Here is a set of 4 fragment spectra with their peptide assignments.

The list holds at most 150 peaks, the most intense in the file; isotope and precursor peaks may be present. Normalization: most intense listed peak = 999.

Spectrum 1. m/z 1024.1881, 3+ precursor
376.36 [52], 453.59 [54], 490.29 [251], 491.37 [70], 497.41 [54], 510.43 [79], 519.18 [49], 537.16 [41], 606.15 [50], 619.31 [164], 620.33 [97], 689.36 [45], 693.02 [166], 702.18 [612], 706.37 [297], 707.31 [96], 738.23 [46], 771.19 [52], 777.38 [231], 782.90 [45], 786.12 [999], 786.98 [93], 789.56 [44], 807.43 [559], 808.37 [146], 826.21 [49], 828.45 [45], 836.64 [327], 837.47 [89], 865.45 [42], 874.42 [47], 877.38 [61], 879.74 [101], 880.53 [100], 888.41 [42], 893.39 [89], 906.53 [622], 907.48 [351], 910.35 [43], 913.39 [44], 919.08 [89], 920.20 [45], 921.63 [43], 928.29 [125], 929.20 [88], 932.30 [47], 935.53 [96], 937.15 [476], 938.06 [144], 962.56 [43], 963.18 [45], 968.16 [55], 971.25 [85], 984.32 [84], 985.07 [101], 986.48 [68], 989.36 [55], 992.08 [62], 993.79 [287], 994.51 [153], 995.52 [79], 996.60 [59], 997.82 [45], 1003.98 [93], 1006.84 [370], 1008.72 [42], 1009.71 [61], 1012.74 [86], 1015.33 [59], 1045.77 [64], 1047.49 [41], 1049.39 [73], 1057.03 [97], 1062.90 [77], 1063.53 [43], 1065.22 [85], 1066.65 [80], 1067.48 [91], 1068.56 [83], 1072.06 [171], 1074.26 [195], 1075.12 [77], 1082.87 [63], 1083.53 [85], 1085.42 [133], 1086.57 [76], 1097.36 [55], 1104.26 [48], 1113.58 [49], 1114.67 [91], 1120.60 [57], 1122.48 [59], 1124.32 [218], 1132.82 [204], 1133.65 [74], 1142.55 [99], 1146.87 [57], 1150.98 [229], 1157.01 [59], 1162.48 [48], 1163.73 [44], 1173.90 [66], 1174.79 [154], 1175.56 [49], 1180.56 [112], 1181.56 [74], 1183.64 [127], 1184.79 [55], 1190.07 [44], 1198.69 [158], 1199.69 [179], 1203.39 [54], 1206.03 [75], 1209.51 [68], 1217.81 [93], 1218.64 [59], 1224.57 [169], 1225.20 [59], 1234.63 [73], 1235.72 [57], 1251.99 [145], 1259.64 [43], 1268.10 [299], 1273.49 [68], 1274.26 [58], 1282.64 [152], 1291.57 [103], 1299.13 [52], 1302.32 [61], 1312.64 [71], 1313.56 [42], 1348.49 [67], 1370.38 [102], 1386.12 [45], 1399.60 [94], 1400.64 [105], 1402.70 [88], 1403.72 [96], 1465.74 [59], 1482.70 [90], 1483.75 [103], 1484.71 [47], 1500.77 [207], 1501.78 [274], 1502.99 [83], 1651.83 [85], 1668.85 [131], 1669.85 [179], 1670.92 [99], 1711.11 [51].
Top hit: SSSAGFSFGTGVINSTPAPANTIVTSENK(+229.16)
Match confidence: 0.99
Precursor neutral mass: 3069.542 Da
Assignments: 376.36 -> y1; 490.29 -> y2; 491.37 -> y2 M+1; 519.18 -> b6-H2O; 537.16 -> b6; 619.31 -> y3; 689.36 -> y4-NH3; 702.18 -> y11^2+; 706.37 -> y4; 707.31 -> y4 M+1; 786.12 -> y13^2+; 807.43 -> y5; 808.37 -> y5 M+1; 836.64 -> y14^2+; 906.53 -> y6; 907.48 -> y6 M+1; 919.08 -> b20^2+; 937.15 -> y16^2+; 986.48 -> b11; 993.79 -> y17^2+; 1067.48 -> b12-H2O; 1072.06 -> y19^2+; 1085.42 -> b12; 1086.57 -> b12 M+1; 1120.60 -> y8; 1132.82 -> b24^2+; 1180.56 -> b13-H2O; 1181.56 -> b13-H2O M+1; 1198.69 -> b13; 1234.63 -> y9; 1235.72 -> y9 M+1; 1268.10 -> y23^2+; 1291.57 -> b27^2+; 1312.64 -> b14; 1313.56 -> b14 M+1; 1399.60 -> b15; 1402.70 -> y11; 1403.72 -> y11 M+1; 1482.70 -> b16-H2O; 1500.77 -> b16; 1668.85 -> b18

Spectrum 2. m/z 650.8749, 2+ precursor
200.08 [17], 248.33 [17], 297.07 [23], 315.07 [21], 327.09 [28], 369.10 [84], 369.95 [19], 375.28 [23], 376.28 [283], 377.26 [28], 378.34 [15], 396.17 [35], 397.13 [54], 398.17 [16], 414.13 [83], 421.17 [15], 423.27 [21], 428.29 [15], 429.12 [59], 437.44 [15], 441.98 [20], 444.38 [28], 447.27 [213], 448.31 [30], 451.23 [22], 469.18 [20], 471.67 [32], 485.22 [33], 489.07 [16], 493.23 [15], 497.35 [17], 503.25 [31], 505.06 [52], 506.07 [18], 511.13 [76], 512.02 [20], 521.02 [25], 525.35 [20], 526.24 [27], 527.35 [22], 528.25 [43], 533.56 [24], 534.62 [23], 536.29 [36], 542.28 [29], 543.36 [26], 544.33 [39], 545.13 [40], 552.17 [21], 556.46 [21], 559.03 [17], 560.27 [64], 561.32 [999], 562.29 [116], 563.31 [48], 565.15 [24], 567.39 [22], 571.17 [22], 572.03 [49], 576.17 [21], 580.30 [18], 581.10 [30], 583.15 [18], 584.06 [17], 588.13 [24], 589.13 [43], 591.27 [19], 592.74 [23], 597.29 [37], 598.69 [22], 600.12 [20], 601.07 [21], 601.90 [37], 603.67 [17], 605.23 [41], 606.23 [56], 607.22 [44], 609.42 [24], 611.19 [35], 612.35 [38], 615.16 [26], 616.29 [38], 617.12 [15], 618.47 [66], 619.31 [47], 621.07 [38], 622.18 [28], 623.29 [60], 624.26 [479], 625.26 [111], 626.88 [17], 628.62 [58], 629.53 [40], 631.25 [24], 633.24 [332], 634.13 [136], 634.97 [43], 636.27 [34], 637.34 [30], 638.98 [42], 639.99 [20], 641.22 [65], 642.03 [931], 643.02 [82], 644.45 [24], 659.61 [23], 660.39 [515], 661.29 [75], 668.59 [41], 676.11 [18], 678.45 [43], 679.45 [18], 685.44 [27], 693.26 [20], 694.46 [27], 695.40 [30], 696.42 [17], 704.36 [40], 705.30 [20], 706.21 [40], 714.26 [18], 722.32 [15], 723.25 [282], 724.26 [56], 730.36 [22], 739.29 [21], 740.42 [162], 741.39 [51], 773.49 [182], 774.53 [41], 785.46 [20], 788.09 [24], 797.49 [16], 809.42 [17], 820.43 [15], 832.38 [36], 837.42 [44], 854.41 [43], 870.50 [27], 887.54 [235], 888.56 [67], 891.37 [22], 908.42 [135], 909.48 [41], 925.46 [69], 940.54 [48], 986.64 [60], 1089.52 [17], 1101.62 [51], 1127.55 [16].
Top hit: QADVNLVNAK(+229.16)
Match confidence: 0.99
Precursor neutral mass: 1299.735 Da
Assignments: 297.07 -> b3-H2O; 315.07 -> b3; 376.28 -> y1; 377.26 -> y1 M+1; 396.17 -> b4-H2O; 397.13 -> b4-NH3; 398.17 -> b4-NH3 M+1; 414.13 -> b4; 447.27 -> y2; 448.31 -> y2 M+1; 528.25 -> b5; 544.33 -> y3-NH3; 561.32 -> y3; 562.29 -> y3 M+1; 623.29 -> b6-H2O; 624.26 -> b6-NH3; 625.26 -> b6-NH3 M+1; 641.22 -> b6; 642.03 -> precursor-H2O^2+; 660.39 -> y4; 661.29 -> y4 M+1; 723.25 -> b7-NH3; 724.26 -> b7-NH3 M+1; 740.42 -> b7; 741.39 -> b7 M+1; 773.49 -> y5; 774.53 -> y5 M+1; 837.42 -> b8-NH3; 854.41 -> b8; 870.50 -> y6-NH3; 887.54 -> y6; 888.56 -> y6 M+1; 908.42 -> b9-NH3; 909.48 -> b9-NH3 M+1; 925.46 -> b9; 986.64 -> y7; 1101.62 -> y8

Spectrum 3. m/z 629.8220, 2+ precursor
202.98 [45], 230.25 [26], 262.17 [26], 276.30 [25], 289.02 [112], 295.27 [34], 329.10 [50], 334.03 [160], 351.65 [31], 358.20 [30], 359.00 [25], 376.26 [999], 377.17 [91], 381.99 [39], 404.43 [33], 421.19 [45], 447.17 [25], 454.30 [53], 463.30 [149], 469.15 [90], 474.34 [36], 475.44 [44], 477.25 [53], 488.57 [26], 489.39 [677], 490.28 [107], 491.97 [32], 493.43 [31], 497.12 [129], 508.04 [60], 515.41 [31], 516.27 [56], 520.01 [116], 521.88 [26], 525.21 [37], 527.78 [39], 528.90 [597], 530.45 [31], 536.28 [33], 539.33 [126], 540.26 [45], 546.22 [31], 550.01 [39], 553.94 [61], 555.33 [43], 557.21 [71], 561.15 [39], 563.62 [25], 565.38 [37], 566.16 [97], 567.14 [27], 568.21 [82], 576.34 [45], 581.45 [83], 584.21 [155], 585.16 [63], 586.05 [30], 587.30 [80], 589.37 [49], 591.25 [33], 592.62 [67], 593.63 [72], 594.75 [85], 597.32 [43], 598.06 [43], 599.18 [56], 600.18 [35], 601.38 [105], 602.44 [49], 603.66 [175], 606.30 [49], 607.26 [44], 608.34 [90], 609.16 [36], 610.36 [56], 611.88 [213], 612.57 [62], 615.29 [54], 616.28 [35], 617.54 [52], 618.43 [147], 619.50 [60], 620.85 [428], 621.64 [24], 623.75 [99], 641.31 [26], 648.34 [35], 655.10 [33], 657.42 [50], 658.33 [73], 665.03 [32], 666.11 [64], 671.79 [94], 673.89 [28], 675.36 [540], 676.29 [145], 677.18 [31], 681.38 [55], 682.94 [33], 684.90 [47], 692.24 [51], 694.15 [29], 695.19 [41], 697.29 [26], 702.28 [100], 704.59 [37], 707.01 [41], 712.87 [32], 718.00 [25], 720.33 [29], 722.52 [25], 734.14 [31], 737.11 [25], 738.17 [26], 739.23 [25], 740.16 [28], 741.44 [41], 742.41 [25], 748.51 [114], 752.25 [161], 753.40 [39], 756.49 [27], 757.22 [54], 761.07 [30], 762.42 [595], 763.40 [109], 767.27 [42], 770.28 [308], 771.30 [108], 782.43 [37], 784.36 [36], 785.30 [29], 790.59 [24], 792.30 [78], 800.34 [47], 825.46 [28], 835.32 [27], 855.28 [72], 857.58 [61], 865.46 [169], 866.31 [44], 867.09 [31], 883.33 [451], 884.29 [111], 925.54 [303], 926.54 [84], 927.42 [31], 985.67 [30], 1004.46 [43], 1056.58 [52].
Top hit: AMMYSGELK(+229.16)
Match confidence: 0.99
Precursor neutral mass: 1257.629 Da
Assignments: 202.98 -> b2; 334.03 -> b3; 376.26 -> y1; 377.17 -> y1 M+1; 463.30 -> y6^2+; 469.15 -> a4; 489.39 -> y2; 490.28 -> y2 M+1; 497.12 -> b4; 528.90 -> y7^2+; 566.16 -> b5-H2O; 567.14 -> b5-H2O M+1; 584.21 -> b5; 585.16 -> b5 M+1; 594.75 -> y8^2+; 601.38 -> y3-NH3; 602.44 -> y3-NH3 M+1; 618.43 -> y3; 619.50 -> y3 M+1; 620.85 -> precursor-H2O^2+; 641.31 -> b6; 657.42 -> y4-H2O; 675.36 -> y4; 676.29 -> y4 M+1; 752.25 -> b7-H2O; 753.40 -> b7-H2O M+1; 762.42 -> y5; 763.40 -> y5 M+1; 770.28 -> b7; 771.30 -> b7 M+1; 883.33 -> b8; 884.29 -> b8 M+1; 925.54 -> y6; 926.54 -> y6 M+1; 1056.58 -> y7

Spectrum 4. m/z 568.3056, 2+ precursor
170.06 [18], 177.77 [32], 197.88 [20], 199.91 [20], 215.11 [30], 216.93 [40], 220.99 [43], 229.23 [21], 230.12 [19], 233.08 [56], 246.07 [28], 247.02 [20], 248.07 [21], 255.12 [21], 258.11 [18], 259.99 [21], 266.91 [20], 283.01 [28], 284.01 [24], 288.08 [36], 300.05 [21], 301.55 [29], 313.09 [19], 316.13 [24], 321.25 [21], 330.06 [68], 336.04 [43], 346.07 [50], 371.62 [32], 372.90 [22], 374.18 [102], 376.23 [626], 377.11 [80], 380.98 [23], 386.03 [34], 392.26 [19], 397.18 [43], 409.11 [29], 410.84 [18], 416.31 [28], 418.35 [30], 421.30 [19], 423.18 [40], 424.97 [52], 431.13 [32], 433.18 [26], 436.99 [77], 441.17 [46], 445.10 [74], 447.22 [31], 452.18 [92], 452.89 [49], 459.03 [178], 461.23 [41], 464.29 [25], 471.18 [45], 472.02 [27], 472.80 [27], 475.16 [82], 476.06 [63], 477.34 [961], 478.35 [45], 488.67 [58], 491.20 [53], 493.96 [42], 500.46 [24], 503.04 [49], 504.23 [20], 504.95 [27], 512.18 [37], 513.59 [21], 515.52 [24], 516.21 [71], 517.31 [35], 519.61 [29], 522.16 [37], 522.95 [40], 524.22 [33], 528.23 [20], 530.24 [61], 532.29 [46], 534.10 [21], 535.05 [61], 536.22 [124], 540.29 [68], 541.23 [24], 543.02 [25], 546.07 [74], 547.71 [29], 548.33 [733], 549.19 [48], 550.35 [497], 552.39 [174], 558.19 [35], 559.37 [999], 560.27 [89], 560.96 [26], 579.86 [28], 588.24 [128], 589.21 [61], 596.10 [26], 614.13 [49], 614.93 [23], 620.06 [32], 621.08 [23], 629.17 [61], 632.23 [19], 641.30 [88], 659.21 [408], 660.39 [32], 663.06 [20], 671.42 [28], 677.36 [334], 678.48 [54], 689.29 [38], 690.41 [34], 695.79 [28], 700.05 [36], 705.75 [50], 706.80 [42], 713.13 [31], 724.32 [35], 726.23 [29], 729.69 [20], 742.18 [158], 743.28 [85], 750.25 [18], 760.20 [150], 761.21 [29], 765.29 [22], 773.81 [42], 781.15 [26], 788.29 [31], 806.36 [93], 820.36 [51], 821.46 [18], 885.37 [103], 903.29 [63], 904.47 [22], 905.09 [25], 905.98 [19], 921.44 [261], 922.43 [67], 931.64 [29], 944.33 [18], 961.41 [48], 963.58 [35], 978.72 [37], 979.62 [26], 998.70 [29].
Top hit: ITDEEATK(+229.16)
Match confidence: 0.99
Precursor neutral mass: 1134.597 Da
Assignments: 215.11 -> b2; 376.23 -> y1; 377.11 -> y1 M+1; 441.17 -> b4-H2O; 452.18 -> y6-H2O^2+; 459.03 -> b4; 477.34 -> y2; 478.35 -> y2 M+1; 548.33 -> y3; 549.19 -> y3 M+1; 559.37 -> precursor-H2O^2+; 588.24 -> b5; 589.21 -> b5 M+1; 641.30 -> b6-H2O; 659.21 -> b6; 677.36 -> y4; 678.48 -> y4 M+1; 760.20 -> b7; 761.21 -> b7 M+1; 806.36 -> y5; 921.44 -> y6; 922.43 -> y6 M+1

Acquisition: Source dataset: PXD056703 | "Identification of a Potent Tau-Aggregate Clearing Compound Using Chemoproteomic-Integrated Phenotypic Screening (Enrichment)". The material is from Homo sapiens. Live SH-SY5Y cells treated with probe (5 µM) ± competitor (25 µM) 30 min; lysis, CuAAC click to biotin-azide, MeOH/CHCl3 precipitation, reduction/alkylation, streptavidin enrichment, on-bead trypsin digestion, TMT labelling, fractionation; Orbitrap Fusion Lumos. Recorded for this sample: strain: SH-SY5Y; material: cell lysate; extract: streptavidin enrichment of probe-labelled proteins. Proteolytic enzyme: trypsin. For these measurements the instrument was Orbitrap Fusion Lumos and fragmentation was done by CID. MS2 resolution: low (0.5 m/z tolerance).